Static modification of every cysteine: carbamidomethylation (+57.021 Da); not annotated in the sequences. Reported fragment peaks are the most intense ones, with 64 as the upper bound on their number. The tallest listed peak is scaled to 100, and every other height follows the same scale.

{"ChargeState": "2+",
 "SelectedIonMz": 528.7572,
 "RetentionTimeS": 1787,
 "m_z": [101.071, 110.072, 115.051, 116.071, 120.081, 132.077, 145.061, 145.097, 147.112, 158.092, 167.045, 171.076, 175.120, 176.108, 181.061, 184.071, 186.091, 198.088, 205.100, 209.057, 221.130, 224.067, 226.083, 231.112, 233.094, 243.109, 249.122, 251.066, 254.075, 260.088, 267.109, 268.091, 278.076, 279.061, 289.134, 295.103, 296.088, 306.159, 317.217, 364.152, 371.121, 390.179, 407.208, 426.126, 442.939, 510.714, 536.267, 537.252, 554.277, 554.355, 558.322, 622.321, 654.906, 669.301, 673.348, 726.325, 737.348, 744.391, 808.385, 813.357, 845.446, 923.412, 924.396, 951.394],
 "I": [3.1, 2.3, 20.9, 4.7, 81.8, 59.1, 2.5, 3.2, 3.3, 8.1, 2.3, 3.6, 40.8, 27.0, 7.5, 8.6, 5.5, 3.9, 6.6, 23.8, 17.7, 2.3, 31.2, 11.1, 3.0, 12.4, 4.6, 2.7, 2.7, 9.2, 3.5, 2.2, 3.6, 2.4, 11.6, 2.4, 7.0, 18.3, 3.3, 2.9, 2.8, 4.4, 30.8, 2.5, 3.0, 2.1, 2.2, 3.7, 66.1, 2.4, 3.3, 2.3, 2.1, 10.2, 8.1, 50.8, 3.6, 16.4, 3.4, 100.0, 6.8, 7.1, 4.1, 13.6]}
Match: FTADASM(+15.99)GIK
Chance of being right: 0.98
Mods: oxidation on M7
Elemental formula: C45H73N11O16S
Theoretical neutral mass: 1055.4957 Da
Explained intensity: 19%
Backbone bonds with an ion: 5 of 9
From protein: Ig-like domain-containing protein (HMPREF9195_00510, A0AA87TFS6)
Protein positions: 468-477
Residues whose order the peaks leave open: F1-T2, A5-M7, G8-I9
Fragment matches: 120.081 is immonium F, 147.112 is y1, 221.130 is a2, 231.112 is b2-H2O, 249.122 is b2, 317.217 is y3, 558.322 is y6-CH4SO, 622.321 is y6, 673.348 is y7-CH4SO, 737.348 is y7, 744.391 is y8-CH4SO, 808.385 is y8
Likely interfering peptide: NQSGDFTMR (2+, m/z 528.23): 175.120 is y1, 243.109 is b2, 306.159 is y2, 407.208 is y3, 554.277 is y4, 669.301 is y5, 726.325 is y6, 813.357 is y7

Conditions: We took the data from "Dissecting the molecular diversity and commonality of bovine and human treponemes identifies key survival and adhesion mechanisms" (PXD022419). Proteins were subjected to digestion with trypsin. The mass spectrometer was Q Exactive.